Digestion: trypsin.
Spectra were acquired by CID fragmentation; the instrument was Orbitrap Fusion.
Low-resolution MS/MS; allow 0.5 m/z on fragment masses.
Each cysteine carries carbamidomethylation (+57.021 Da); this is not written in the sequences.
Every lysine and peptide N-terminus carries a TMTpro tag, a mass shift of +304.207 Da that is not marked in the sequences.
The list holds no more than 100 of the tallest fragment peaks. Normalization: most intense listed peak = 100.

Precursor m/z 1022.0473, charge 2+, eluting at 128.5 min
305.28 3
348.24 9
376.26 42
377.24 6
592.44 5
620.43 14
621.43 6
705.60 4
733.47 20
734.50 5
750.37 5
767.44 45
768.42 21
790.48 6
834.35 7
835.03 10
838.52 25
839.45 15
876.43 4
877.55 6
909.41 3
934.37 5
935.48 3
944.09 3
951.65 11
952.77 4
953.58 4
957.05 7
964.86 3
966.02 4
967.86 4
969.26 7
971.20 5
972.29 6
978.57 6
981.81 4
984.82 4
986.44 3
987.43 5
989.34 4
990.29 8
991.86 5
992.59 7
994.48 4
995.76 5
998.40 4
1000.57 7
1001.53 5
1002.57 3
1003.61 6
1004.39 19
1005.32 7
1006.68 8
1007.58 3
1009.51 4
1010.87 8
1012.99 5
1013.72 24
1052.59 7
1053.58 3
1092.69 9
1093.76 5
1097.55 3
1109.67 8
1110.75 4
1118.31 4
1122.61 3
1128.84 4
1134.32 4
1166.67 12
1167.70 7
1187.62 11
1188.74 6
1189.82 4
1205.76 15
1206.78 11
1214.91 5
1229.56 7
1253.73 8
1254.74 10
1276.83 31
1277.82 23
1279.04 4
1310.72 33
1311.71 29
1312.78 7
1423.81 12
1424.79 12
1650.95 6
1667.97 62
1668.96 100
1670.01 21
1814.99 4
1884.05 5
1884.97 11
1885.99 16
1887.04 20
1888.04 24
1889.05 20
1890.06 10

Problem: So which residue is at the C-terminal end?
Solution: R, arginine.

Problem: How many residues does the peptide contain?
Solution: The peptide has 18 residues.

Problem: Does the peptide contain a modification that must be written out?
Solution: No, none to report.

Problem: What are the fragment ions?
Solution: y17 = 1667.97, y7 = 767.44, b1 = 376.26, y14 = 1310.72, b11 = 1276.83, y14 M+1 = 1311.71, y8 = 838.52, b11 M+1 = 1277.82, y7 M+1 = 768.42, b4 = 733.47, y8 M+1 = 839.45, b10 = 1205.76, b3 = 620.43, y15 = 1423.81, y12 = 1166.67, y15 M+1 = 1424.79, b10 M+1 = 1206.78, y9 = 951.65, a1 = 348.24, b9 = 1092.69, y11 = 1109.67, y13 = 1253.73, y12 M+1 = 1167.70, y10 = 1052.59, b5 = 790.48, b6 = 877.55, b1 M+1 = 377.24, y17-NH3 = 1650.95, b3 M+1 = 621.43, b4 M+1 = 734.50, y7-NH3 = 750.37, b9 M+1 = 1093.76, a3 = 592.44, y9 M+1 = 952.77, a4 = 705.60, y11 M+1 = 1110.75, y10 M+1 = 1053.58

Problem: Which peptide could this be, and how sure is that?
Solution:
#1 APFLGSGGTIAPSSFSSR | 99%